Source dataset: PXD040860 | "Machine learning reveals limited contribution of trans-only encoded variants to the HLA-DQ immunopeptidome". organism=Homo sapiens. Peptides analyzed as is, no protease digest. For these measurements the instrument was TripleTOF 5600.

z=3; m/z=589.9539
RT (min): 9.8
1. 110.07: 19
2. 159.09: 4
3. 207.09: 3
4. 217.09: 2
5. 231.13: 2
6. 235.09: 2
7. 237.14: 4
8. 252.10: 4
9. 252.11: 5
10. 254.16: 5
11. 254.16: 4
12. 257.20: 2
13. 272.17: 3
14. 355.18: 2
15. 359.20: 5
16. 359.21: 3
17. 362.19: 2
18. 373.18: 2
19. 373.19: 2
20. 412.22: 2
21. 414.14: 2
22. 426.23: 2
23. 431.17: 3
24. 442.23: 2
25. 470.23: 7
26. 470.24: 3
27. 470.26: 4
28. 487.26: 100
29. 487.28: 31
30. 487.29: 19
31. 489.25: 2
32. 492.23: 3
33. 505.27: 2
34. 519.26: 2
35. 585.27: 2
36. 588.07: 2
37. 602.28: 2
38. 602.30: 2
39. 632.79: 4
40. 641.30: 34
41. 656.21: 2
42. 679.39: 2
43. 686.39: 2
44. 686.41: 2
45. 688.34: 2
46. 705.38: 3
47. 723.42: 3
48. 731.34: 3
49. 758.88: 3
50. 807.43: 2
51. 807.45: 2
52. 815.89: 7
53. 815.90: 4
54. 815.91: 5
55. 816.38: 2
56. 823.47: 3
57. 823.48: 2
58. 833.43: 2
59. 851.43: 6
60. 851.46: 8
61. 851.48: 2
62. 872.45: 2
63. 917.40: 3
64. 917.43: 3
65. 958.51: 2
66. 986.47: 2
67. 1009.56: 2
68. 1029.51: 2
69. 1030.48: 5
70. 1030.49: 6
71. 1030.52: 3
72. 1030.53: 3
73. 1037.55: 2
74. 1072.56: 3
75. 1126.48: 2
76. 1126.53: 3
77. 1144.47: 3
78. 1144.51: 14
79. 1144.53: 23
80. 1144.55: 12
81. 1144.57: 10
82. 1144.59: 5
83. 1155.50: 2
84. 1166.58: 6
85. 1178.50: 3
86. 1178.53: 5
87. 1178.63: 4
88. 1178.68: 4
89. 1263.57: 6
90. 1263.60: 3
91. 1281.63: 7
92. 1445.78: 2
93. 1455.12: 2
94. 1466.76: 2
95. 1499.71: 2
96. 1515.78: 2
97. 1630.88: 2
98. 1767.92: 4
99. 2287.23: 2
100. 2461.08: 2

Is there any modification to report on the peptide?
No modifications to list.

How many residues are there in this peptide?
Residues: 14.

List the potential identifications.
HNTRITQWEDPRSQ (secure)

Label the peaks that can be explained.
110.07 is Imm-H | 159.09 is Imm-W | 217.09 is y2-NH3 | 235.09 is b2-NH3 | 252.11 is b2 | 254.16 is internal PR | 362.19 is b6^2 | 373.18 is y3-NH3 | 426.23 is b7^2 | 470.23 is y4-NH3 | 487.26 is y4 | 492.23 is b4-NH3 | 519.26 is b8^2 | 585.27 is y5-NH3 | 602.28 is y5 | 632.79 is b10-NH3^2 | 641.30 is b10^2 | 705.38 is b6-H2O | 731.34 is y6 | 758.88 is y12^2 | 815.90 is y13^2 | 833.43 is b7-H2O | 851.46 is b7 | 917.40 is y7 | 1037.55 is b8 | 1166.58 is b9 | 1263.57 is b10-H2O | 1281.63 is b10 | 1499.71 is y12-NH3